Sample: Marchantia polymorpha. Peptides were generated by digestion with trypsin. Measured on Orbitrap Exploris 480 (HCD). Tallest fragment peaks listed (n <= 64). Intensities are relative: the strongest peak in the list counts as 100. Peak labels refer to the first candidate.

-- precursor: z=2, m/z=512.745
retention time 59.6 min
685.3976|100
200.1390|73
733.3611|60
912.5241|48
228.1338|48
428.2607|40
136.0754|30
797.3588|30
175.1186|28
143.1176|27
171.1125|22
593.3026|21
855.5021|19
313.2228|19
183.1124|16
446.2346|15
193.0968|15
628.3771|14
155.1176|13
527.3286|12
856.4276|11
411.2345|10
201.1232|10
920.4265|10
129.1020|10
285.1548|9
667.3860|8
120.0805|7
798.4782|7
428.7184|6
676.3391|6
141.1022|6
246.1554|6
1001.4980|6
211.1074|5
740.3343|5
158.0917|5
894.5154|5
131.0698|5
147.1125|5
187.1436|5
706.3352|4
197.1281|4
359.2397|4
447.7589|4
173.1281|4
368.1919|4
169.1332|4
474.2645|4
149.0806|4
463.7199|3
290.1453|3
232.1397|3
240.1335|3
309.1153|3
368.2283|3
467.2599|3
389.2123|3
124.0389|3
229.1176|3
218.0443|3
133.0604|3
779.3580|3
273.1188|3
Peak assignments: 200.1390 a2, 733.3611 y7-CH4SO, 228.1338 b2, 797.3588 y7, 175.1186 y1, 593.3026 y5, 446.2346 y4, 285.1548 b3, 120.0805 Imm-F, 676.3391 y6-CH4SO, 211.1074 b2-NH3, 740.3343 y6, 158.0917 y1-NH3, 368.1919 b4-CH4SO, 290.1453 y2, 389.2123 y3, 273.1188 y2-NH3
Best candidate: NLGM[+15.9949]FGVDR
Reliability: almost certain
PTMs: oxidation on M4
Monoisotopic mass: 1023.4808 Da
Explained intensity: 37%
Cleavages seen: 7 of 8
Observed mass: 1023.475 Da